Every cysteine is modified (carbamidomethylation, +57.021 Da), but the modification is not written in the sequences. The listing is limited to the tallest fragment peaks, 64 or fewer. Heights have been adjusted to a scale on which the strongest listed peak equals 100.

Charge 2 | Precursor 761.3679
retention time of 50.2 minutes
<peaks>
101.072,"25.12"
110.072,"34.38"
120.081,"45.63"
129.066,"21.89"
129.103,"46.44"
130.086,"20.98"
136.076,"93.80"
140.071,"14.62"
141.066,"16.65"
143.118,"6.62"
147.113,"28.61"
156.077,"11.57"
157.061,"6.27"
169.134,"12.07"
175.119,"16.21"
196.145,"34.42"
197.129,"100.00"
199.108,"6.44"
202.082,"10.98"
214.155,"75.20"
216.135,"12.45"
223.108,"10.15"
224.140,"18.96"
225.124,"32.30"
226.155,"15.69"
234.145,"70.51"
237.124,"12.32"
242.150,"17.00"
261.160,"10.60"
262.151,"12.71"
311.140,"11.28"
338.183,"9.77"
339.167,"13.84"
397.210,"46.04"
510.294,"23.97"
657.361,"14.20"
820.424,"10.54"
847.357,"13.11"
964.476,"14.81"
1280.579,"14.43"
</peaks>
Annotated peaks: 147.11 y1+, 234.15 y2+, 397.21 y3+, 510.29 y4+, 657.36 y5+, 820.42 y6+, 964.48 y8+, 1280.58 y11+, 242.15 b2+, 129.10 y1-H2O+, 130.09 y1-NH3+, 216.14 y2-H2O+, 224.14 b2-H2O+, 225.12 b2-NH3+, 338.18 b3-H2O+, 339.17 b3-NH3+, 847.36 b8-H2O+, 101.07 a1+, 214.16 a2+, 202.08 int NS, 261.16 int FL, 311.14 int YF, 120.08 imm. F, 136.08 imm. Y
Match: QLNSDGSYFLYSK
Confidence: firm
Other candidates: none in contention
Modifications: none | Elemental formula: C69H100N16O23 | Mass error: +4.3 ppm | Matched intensity: 67% | Backbone bonds with an ion: 8 of 12 | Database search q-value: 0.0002 | From protein: Immunoglobulin heavy constant mu (IGHM, H9GZQ9) | Protein positions: 406-418 | Species: Equus caballus | Termini: one end was not made by the enzyme

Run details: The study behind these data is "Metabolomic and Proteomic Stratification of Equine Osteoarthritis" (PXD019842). The biological material was derived from Equus caballus. Sample details: material: synovial fluid; extract: ProteoMiner depleted. Enzyme: trypsin. Instrument | Q Exactive.